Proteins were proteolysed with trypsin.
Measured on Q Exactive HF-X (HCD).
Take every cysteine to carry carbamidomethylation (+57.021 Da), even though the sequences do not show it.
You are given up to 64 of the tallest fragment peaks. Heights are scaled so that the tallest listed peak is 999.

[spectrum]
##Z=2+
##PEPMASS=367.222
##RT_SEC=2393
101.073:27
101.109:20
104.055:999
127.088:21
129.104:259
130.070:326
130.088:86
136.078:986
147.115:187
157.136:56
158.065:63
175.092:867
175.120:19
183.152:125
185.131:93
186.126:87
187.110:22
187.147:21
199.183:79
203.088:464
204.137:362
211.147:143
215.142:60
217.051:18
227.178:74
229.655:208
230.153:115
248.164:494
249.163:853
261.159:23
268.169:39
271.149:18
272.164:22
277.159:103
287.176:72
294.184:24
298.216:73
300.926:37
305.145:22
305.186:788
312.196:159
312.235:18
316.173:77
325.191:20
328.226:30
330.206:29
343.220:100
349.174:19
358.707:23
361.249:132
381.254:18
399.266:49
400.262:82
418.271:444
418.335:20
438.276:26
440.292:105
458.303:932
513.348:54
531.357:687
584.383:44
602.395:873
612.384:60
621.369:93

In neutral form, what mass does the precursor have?
The value is 732.429 Da, the product of (m/z − 1.00728) and 2.

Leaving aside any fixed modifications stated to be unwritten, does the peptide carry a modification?
No, none to report.

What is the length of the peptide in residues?
Number of residues: 7.

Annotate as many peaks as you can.
imm. M at 104.055, y6+ at 602.395, a2+ at 175.092, y3+ at 305.186, y5+ at 531.357, b2+ at 203.088, y4+ at 418.271, y2+ at 204.137, y1-H2O+ at 129.104, y1+ at 147.115, int. AL at 185.131, y2-H2O+ at 186.126, y1-NH3+ at 130.088, y4-H2O+ at 400.262, int. LL-CO at 199.183, b3+ at 316.173, int. LL at 227.178, int. ALL at 298.216, y3-H2O+ at 287.176, int. LT at 215.142, int. AL-CO at 157.136, y5-H2O+ at 513.348, int. ALLT at 399.266, y6-H2O+ at 584.383, int. LLT at 328.226, precursor-NH3++ at 358.707, int. LTG at 272.164, y2-NH3+ at 187.110, int. LT-CO at 187.147, imm. K at 101.109

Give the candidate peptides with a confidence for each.
MALLTGK
Certainty: 99%

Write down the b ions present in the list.
b2 and b3.

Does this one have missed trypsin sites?
None were missed.